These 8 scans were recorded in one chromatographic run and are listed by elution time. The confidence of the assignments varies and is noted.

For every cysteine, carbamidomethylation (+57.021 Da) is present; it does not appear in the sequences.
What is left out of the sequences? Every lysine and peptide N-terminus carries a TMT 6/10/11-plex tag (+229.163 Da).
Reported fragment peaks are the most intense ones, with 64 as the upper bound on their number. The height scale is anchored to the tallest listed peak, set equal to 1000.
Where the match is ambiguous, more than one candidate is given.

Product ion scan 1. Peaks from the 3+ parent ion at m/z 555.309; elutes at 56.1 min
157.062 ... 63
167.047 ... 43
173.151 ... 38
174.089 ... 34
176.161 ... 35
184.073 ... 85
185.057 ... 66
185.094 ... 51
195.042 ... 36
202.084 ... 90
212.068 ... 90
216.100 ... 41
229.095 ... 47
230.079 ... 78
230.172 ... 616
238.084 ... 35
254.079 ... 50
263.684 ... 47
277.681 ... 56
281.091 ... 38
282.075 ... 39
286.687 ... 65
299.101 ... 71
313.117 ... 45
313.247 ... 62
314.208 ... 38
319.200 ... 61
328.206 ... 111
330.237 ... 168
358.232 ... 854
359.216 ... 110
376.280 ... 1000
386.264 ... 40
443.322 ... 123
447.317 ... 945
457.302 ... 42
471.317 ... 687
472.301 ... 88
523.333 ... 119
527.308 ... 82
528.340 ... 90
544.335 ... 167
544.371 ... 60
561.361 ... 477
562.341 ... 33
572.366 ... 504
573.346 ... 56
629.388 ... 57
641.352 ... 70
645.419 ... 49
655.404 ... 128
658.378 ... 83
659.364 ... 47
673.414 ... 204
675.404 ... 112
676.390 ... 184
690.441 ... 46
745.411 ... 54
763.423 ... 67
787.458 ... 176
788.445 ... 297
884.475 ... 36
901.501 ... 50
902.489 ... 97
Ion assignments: 376.280 y1, 447.317 y2, 358.232 b1, 471.317 b2, 230.172 intact tag, 572.366 b3, 561.361 y3, 673.414 b4, 676.390 y4, 787.458 b5, 330.237 a1, 544.335 y3-NH3, 655.404 b4-H2O, 443.322 a2, 202.084 internal NS, 184.073 internal NS-H2O, 658.378 y4-H2O, 230.079 internal N[Deamidated]N, 763.423 y5, 544.371 a3, 745.411 y5-H2O, 901.501 b6, 645.419 a4, 229.095 internal NN, 659.364 y4-NH3, 216.100 internal TN, 884.475 b6-NH3, 174.089 internal NS-CO
Top candidate: QLTTNNSN[Deamidated]NAK
Confidence: very likely

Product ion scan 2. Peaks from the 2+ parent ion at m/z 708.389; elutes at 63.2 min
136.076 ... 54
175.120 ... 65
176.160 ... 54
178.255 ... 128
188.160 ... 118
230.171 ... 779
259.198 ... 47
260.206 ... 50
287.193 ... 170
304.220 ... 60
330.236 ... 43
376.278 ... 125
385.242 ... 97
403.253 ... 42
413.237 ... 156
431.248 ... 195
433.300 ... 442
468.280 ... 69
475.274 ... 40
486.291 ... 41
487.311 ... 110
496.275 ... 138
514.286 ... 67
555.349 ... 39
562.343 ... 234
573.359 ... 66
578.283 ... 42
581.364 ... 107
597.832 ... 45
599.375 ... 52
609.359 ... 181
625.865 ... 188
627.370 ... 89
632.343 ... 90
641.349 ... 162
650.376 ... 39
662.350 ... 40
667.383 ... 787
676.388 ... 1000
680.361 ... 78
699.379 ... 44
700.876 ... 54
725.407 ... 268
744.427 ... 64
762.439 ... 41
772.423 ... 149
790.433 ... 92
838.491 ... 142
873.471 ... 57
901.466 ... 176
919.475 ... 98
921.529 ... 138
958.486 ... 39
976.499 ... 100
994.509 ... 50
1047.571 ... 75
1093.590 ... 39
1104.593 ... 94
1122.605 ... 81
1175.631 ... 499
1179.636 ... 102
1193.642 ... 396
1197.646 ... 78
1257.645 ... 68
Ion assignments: 230.171 intact tag, 433.300 y2, 725.407 y4, 562.343 y3, 287.193 b1, 838.491 y5, 376.278 y1, 136.076 imm Y, 259.198 a1, 699.379 precursor-H2O++, 578.283 b3
Top candidate: GQM[Dioxidation]LYEGK
Confidence: very likely

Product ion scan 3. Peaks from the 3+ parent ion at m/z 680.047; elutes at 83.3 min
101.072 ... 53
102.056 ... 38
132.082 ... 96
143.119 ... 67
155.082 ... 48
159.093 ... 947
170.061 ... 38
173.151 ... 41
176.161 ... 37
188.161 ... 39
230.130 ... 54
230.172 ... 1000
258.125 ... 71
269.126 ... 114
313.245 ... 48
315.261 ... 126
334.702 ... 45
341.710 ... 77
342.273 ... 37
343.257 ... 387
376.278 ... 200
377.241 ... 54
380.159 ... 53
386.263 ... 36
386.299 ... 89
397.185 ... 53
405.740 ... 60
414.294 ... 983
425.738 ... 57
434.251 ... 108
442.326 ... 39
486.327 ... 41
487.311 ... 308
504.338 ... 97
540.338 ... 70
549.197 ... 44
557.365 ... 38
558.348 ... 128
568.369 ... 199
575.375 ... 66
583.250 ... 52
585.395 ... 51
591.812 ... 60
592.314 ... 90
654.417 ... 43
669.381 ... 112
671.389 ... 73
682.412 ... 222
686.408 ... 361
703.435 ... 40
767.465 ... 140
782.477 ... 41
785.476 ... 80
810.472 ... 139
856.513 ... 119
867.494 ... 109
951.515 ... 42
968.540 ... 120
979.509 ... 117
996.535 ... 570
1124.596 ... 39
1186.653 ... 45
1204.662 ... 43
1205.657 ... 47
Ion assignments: nothing assigned
Top candidate: not identified

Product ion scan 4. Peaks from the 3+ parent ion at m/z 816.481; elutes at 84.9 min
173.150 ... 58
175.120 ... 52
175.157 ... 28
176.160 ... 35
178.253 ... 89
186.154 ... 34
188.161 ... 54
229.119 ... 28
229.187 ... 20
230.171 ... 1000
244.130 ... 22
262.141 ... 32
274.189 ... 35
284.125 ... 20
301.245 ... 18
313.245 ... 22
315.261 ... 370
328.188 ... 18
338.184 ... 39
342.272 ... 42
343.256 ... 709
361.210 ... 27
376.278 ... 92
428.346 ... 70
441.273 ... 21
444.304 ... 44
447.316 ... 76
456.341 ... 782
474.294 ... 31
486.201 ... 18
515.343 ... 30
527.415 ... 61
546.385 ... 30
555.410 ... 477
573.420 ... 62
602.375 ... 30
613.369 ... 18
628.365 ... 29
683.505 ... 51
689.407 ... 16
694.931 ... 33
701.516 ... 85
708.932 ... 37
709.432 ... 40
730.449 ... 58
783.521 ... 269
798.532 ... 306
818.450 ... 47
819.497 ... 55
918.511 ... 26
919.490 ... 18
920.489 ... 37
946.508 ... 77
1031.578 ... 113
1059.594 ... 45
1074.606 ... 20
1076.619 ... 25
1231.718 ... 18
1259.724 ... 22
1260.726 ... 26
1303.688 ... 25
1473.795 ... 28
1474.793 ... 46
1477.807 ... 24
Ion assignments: 230.171 intact tag, 343.256 b1, 315.261 a1, 1031.578 y7, 376.278 y1, 946.508 b7, 447.316 y2, 730.449 y4-H2O, 819.497 y5, 818.450 b6, 1059.594 b8, 444.304 b2, 709.432 b9++ M+1, 708.932 b9++, 515.343 b3, 602.375 b4, 546.385 y3, 918.511 a7, 284.125 internal PDA, 486.201 internal PDAW[Oxidation], 689.407 b5
Top candidate: ITASSEQLKPDAW[Oxidation]VAK
Confidence: likely

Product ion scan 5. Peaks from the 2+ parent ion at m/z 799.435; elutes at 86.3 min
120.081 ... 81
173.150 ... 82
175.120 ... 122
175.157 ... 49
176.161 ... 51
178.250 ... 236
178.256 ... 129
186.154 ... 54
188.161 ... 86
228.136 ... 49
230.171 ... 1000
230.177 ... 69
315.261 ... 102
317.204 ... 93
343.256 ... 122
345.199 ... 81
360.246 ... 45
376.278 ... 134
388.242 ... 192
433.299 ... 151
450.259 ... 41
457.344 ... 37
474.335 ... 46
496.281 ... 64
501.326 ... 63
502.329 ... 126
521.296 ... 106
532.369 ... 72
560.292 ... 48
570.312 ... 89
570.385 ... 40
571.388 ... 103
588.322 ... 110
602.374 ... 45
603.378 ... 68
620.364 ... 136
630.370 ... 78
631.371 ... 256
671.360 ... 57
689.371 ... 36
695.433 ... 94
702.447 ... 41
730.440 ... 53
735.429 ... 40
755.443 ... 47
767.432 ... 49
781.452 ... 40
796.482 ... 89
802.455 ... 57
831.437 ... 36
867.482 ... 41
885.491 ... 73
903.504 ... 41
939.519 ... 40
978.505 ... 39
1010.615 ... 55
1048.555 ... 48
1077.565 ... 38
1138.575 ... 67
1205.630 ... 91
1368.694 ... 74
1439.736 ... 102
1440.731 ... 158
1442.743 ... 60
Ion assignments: 230.171 intact tag, 620.364 b4, 175.120 y1, 521.296 b3, 1205.630 y12, 120.081 imm F, 1138.575 b9, 767.432 b5, 450.259 b2, 978.505 y9, 1077.565 y10, 831.437 y8
Top candidate: YGAVFAEGNLTAR
Confidence: very likely

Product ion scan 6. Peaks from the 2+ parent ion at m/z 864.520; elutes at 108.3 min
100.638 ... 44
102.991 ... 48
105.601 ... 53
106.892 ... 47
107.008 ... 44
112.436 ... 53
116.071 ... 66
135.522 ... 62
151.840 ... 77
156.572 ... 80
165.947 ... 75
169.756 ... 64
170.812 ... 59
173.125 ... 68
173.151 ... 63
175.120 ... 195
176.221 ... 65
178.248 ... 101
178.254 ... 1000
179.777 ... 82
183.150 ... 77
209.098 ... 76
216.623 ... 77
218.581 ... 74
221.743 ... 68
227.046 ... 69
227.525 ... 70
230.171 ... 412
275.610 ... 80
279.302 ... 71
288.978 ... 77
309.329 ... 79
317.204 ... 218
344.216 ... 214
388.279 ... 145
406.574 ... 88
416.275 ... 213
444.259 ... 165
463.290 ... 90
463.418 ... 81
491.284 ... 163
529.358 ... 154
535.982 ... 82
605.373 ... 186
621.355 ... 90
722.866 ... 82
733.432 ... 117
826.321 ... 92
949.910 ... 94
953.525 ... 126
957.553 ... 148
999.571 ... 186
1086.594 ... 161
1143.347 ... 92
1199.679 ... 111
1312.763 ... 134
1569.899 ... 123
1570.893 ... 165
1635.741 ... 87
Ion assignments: 230.171 intact tag, 317.204 b1, 416.275 b2, 175.120 y1, 999.571 b9, 1086.594 y12, 529.358 b3, 957.553 y11, 388.279 a2, 1312.763 y14, 1199.679 y13
Top candidate: SVLLEGGGGLAGSLLR
Confidence: very likely

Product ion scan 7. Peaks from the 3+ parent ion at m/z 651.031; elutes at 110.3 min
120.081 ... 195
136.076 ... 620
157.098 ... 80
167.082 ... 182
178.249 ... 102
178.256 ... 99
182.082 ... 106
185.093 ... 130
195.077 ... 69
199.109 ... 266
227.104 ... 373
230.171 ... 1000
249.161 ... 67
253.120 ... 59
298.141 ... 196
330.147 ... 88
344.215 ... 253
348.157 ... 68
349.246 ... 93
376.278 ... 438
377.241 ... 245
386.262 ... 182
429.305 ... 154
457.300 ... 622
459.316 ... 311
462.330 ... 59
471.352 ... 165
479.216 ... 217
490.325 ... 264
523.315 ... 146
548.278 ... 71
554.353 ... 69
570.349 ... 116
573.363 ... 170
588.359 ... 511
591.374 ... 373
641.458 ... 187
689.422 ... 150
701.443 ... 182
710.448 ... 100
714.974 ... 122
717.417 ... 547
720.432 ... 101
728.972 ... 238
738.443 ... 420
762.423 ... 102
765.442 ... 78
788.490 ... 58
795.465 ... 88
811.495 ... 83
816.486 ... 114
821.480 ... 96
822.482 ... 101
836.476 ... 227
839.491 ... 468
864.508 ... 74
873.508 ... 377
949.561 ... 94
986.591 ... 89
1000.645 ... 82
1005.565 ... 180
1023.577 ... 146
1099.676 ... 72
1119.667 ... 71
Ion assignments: 230.171 intact tag, 136.076 imm Y, 588.359 y3-CH4SO, 839.491 b5, 376.278 y1, 738.443 b4, 591.374 b3, 459.316 y2-CH4SO, 490.325 b2, 377.241 b1, 120.081 imm F, 701.443 y4-CH4SO, 1005.565 b7-H2O, 573.363 b3-H2O, 1023.577 b7, 523.315 y2, 720.432 b4-H2O, 822.482 b5-H2O M+1, 710.448 a4, 821.480 b5-H2O, 349.246 a1, 330.147 internal PSY-H2O, 811.495 a5, 765.442 y4, 864.508 y5-CH4SO, 348.157 internal PSY, 462.330 a2
Top candidate: FITFTPSYIEM[Oxidation]K
Confidence: near certain

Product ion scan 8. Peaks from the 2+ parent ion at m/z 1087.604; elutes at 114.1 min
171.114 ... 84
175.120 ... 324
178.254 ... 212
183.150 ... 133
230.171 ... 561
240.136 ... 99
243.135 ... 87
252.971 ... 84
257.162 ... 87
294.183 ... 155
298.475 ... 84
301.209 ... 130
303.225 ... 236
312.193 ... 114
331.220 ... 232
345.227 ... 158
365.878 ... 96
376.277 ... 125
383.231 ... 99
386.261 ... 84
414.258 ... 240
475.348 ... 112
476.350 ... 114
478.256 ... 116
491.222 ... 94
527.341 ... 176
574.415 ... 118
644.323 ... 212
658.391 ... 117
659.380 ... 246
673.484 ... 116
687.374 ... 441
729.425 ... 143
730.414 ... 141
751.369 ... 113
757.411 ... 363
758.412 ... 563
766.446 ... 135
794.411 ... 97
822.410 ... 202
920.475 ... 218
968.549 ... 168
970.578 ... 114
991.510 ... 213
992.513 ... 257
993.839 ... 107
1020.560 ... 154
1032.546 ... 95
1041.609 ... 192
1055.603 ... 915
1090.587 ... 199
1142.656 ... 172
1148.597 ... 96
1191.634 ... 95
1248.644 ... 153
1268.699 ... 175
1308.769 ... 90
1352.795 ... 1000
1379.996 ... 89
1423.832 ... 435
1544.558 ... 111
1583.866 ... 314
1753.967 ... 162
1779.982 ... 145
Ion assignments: 1352.795 y13, 1055.603 precursor-CH4SO++, 758.412 b5-CH4SO, 230.171 intact tag, 687.374 b4-CH4SO, 1423.832 y14, 175.120 y1, 1583.866 y15, 414.258 b2-CH4SO, 303.225 a1, 331.220 b1, 822.410 b5, 1041.609 y10, 527.341 b3-CH4SO, 1268.699 b10-CH4SO, 1142.656 y11, 968.549 b7-CH4SO, 345.227 y3, 294.183 internal PIT-H2O, 1779.982 y17-CH4SO, 729.425 y7, 658.391 y6, 478.256 b2, 312.193 internal PIT, 970.578 y9, 751.369 b4, 383.231 internal APIT, 794.411 a5, 1032.546 b7, 257.162 y2-NH3
Top candidate: TM[Oxidation]LCAPITAQLAALEAVR
Confidence: near certain

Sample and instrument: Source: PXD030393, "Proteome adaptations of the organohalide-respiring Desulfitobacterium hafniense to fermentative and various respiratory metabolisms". The sample was sourced from Desulfitobacterium hafniense DCB-2. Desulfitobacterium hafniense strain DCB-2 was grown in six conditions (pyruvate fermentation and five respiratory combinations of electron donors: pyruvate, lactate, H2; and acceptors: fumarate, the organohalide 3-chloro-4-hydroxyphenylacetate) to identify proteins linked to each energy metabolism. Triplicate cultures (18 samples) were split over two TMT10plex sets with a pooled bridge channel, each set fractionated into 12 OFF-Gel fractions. Sample details: strain: DCB-2; material: cells; extract: OFF-Gel peptide fraction; fraction: 07. Cleaved with trypsin. MS instrument: Orbitrap Fusion Lumos | fragmentation: HCD.